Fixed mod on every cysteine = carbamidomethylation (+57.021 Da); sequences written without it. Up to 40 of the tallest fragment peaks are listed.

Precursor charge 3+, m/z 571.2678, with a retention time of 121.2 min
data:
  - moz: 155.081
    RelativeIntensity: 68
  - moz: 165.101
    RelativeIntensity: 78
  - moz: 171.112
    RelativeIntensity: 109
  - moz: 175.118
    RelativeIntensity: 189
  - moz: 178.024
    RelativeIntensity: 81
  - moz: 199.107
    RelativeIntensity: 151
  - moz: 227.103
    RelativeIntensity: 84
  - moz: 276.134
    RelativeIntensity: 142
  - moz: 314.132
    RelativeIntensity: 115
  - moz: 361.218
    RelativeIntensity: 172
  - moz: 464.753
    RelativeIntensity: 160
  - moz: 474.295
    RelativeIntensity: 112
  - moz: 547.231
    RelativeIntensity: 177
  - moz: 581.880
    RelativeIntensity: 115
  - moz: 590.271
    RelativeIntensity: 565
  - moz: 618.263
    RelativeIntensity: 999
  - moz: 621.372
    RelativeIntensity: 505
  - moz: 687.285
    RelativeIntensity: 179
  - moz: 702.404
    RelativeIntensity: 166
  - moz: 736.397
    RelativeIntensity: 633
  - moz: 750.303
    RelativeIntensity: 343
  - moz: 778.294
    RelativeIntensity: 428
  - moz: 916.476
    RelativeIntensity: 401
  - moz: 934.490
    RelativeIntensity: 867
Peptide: RCETACPTDFLSVR
Confidence in the match: near certain
Modifications: only the fixed ones | Elemental formula: C70H114N22O24S2 | Mass error: -0.1 ppm | Explained intensity: 84% | Neutral mass: 1710.782 Da | Order taken from the database: R1-T4, P7-T8, S12-V13
Identified fragments: int(PT-CO) = 171.112, y1 = 175.118, int(PT) = 199.107, int(PTD) = 314.132, y3 = 361.218, y4 = 474.295, b4 = 547.231, a5 = 590.271, b5 = 618.263, y5 = 621.372, y6 = 736.397, a6 = 750.303, b6 = 778.294, y8-H2O = 916.476, y8 = 934.490

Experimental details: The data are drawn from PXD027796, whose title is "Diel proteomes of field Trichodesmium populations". The sample was digested using trypsin. MS instrument: Q Exactive HF.